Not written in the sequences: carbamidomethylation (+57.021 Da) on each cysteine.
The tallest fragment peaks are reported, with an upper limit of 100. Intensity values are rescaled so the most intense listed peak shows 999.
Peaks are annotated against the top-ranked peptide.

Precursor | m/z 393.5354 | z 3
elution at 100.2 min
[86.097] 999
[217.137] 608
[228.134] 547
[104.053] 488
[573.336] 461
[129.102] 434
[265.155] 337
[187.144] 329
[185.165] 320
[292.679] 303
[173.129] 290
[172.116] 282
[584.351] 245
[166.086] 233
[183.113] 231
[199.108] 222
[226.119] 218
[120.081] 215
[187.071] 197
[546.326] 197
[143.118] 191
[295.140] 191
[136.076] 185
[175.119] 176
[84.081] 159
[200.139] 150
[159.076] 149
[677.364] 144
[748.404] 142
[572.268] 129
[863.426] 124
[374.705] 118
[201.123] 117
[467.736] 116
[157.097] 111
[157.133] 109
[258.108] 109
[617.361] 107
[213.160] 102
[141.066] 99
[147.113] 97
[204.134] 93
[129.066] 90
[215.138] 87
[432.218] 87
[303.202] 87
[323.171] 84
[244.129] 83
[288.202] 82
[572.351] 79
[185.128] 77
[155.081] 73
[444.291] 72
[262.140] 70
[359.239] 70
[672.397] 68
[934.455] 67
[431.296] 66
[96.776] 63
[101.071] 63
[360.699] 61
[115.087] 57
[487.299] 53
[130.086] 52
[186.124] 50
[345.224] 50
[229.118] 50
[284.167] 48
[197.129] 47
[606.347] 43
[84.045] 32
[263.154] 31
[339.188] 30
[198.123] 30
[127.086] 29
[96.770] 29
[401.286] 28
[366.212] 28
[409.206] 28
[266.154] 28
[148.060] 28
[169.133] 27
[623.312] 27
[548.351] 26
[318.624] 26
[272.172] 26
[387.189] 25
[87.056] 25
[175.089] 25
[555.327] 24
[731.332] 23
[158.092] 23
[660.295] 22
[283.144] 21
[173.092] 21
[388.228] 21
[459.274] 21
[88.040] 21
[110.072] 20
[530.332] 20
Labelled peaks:
K-NH3 immonium: 84.081
L/I immonium: 86.097
D immonium: 88.040
M immonium: 104.053
y1-H2O: 129.102
y1-NH3: 130.086
y1: 147.113
y2-H2O: 186.124
y2: 204.134
a2: 217.137
internal ADA: 258.108
y5-NH3(2+): 265.155
y3: 303.202
y6(2+): 339.188
y7(2+): 374.705
y4: 431.296
y8(2+): 432.218
y9(2+): 467.736
y5: 546.326
y6: 677.364
y7: 748.404
y8: 863.426
y9: 934.455
Sequences that fit: {"MIADAMDKVGK": "99%"}
Molecular formula: C49H87N13O16S2 | Monoisotopic mass: 1177.5835 Da | Precursor error: +0.7 ppm | Share of listed intensity explained: 36% | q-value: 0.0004 | Order not fixed by the main ion series: M1-I2

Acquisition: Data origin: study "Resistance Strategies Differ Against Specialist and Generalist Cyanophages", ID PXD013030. The sample: organism: Synechococcus; treatment: cyanophage infection. Proteins were subjected to digestion with trypsin. Which instrument and fragmentation? Q Exactive and HCD.